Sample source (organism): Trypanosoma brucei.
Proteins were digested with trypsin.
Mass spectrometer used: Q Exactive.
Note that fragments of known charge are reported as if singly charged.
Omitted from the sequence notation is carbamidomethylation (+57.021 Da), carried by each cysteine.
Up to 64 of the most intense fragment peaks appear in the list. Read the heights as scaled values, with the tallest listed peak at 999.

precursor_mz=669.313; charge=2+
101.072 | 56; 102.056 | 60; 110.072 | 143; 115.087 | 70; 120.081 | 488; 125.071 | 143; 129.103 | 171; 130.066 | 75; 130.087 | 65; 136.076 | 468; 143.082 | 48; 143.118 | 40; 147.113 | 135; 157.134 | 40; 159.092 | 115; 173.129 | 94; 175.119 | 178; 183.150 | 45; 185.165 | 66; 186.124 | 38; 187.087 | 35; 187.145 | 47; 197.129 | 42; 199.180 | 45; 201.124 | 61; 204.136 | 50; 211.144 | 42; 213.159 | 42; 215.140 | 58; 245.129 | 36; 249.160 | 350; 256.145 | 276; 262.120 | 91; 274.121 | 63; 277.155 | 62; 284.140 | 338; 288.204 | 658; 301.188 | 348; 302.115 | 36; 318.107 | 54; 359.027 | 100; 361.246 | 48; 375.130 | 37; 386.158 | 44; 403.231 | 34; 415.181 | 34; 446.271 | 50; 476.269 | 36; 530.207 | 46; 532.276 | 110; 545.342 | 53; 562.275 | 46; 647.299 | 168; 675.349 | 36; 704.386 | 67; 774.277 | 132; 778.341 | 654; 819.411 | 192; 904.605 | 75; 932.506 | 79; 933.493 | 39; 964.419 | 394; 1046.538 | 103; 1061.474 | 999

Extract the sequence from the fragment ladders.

The neutral mass is 1336.611 Da for the 2+ precursor at m/z 669.313.

y series (read from the C-terminus; start 19.018, water plus a proton):
y1 175.119: +156.101 = R
y2 288.204: +113.085 = L/I
y3 403.231: +115.027 = D
y4 532.276: +129.045 = E
y5 647.299: +115.023 = D
y6 778.341: +131.042 = M
y7 964.419: +186.078 = W
y8 1061.474: +97.055 = P
Last y ion to whole peptide (MH+): 276.14 = maybe L/I + Y; order not shown

Partial sequence: <gap 276.14>PWMDEDLR. L = Leu or Ile.

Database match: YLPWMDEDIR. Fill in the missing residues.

YL weighs 276.147, for the gap of 276.14.
Calculated mass 1336.612 Da; observed 1336.611 Da.

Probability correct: 0.99
Annotated peaks:
- y1, 175.119
- y2, 288.204
- y3, 403.231
- y4, 532.276
- y5, 647.299
- y6, 778.341
- y7, 964.419
- y8, 1061.474
- b2, 277.155
- a2, 249.160
- int LP-28, 183.150
- int LP, 211.144
- int PW-28, 256.145
- int PW, 284.140
- int PWM, 415.181
- int PWMD, 530.207
- int PWMDED, 774.277
- imm(E), 102.056
- imm(Y), 136.076
- imm(W), 159.092